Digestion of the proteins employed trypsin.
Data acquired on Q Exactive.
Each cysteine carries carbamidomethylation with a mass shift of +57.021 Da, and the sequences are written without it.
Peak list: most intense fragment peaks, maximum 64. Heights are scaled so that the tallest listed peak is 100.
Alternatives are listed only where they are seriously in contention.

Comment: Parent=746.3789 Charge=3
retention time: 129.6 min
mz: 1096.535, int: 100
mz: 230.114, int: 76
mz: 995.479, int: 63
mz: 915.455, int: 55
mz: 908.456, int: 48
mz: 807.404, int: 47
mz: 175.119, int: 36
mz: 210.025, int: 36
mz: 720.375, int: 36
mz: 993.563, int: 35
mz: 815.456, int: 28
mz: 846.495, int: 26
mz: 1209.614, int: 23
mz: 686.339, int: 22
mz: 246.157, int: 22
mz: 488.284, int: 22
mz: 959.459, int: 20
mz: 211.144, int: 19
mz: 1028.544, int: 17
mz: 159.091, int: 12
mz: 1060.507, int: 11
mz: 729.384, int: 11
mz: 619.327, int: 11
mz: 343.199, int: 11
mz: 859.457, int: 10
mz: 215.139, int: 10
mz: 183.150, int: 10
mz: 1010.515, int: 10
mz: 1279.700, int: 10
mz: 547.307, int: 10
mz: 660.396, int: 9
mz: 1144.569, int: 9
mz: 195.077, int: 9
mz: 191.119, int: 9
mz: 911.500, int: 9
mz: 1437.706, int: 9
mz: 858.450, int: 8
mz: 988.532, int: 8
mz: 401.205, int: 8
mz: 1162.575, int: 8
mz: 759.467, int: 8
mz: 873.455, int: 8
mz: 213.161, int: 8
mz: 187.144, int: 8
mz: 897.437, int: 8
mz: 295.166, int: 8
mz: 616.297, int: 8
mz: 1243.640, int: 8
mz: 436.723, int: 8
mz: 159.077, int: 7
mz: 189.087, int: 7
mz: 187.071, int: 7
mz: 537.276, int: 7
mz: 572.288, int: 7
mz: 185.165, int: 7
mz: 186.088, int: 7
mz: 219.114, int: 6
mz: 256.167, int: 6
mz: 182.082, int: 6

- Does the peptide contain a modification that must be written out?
  Negative.

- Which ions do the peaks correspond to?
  {"y1 +R": 175.119, "y2 +A": 246.157, "y4 +LE": 488.284, "y5 +M": 619.327, "y6 +T": 720.375, "y7 +S": 807.404, "y8 +T": 908.456, "y9 +S": 995.479, "y10 +T": 1096.535, "y11 +I": 1209.614, "b2 +TQ": 230.114, "b3 +I": 343.199, "b6 +GTD": 616.297, "b7 +L": 729.384, "b9 +AD": 915.455, "b10 +I": 1028.544, "b9-H2O": 897.437, "b10-H2O": 1010.515, "int. GT": 159.077, "int. AD": 187.071, "int. IT-CO": 187.144, "int. TS": 189.087, "int. IT": 215.139, "int. TDLA": 401.205}

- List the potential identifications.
  * TQIGTDLADIITSTSTMLEAR	90%